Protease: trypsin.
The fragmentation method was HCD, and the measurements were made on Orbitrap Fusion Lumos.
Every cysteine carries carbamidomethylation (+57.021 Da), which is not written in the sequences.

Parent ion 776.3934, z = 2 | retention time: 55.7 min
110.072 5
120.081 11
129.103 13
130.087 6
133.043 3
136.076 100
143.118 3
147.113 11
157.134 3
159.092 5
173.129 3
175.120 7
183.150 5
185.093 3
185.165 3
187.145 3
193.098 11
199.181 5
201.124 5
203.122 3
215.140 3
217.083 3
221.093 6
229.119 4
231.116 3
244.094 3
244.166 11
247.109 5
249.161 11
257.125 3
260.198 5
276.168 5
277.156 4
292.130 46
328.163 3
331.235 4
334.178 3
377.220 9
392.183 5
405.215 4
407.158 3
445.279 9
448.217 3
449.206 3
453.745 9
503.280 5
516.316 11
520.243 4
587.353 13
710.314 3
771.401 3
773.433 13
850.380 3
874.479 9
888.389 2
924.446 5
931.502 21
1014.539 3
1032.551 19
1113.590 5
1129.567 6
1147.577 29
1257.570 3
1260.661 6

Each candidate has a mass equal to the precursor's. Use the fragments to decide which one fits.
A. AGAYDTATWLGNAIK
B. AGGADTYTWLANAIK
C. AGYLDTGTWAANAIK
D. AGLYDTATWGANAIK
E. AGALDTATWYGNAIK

Candidate C.

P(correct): 0.99
Identified fragments: 129.103 y1-18, 130.087 y1-17, 136.076 immonium Y, 147.113 y1, 159.092 immonium W, 193.098 int(GY-28), 201.124 int(LD-28), 217.083 int(DT), 221.093 int(GY), 229.119 int(LD), 249.161 int(YL-28), 257.125 int(AAN), 260.198 y2, 277.156 int(YL), 292.130 b3, 328.163 int(AANA), 331.235 y3, 334.178 int(GYL), 377.220 a4, 392.183 int(YLD), 405.215 b4, 445.279 y4, 449.206 int(GYLD), 516.316 y5, 520.243 b5, 587.353 y6, 773.433 y7, 874.479 y8, 931.502 y9, 1014.539 y10-18, 1032.551 y10, 1129.567 y11-18, 1147.577 y11, 1260.661 y12